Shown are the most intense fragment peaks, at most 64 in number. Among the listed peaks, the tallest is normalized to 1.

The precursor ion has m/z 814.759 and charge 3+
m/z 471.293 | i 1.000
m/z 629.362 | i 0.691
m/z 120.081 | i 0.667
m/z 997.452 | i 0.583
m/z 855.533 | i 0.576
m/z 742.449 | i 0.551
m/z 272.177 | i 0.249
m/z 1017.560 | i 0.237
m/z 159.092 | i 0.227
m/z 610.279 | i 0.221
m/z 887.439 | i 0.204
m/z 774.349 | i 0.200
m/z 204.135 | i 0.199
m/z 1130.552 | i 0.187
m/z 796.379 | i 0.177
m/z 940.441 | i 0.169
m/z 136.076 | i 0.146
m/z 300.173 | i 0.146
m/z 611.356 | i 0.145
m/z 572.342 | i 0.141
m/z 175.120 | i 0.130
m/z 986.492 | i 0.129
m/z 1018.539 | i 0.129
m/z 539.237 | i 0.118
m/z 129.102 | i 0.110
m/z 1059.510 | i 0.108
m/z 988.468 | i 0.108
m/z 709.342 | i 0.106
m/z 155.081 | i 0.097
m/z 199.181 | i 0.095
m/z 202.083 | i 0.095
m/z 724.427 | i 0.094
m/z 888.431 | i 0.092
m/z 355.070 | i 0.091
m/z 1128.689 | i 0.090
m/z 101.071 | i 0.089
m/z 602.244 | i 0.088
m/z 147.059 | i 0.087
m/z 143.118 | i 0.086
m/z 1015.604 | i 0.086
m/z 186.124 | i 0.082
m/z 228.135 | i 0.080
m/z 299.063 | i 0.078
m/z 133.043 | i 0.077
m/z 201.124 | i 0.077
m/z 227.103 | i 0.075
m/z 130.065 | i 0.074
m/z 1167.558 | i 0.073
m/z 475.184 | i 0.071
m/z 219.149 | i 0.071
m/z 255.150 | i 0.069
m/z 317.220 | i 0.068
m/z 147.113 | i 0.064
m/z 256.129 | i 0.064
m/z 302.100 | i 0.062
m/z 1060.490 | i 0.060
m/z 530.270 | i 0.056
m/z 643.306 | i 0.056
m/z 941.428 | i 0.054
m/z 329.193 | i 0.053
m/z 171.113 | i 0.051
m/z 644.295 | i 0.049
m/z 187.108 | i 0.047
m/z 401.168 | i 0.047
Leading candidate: WLMDEVIVDDASNVLIGTPGIGK (firm)
Mods: none
Molecular formula: C109H176N26O35S
Share of listed intensity explained: 52%
Bonds covered: 11 of 22
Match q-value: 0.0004
Assignments:
129.102  y1-H2O
143.118  int(IG-CO)
147.113  y1
155.081  int(PG)
159.092  imm(W)
171.113  int(IG)
186.124  y2-H2O
187.108  y2-NH3
202.083  int(SN)
204.135  y2
228.135  int(GIG)
256.129  int(GTP)
272.177  a2
300.173  b2
302.100  int(DDA)
317.220  y3
401.168  int(VDDA)
471.293  y5
475.184  int(MDEV)
572.342  y6
611.356  y7-H2O
629.362  y7
742.449  y8
774.349  b6
855.533  y9
887.439  b7

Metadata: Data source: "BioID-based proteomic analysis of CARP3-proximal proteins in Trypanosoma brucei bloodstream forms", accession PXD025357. Source species: Trypanosoma brucei. The sample: material: cells; time: bloodstream form. The proteins underwent trypsin digestion. The mass spectrometer used for acquisition was Q Exactive. Charge deconvolution was applied to those fragments whose charge was readable.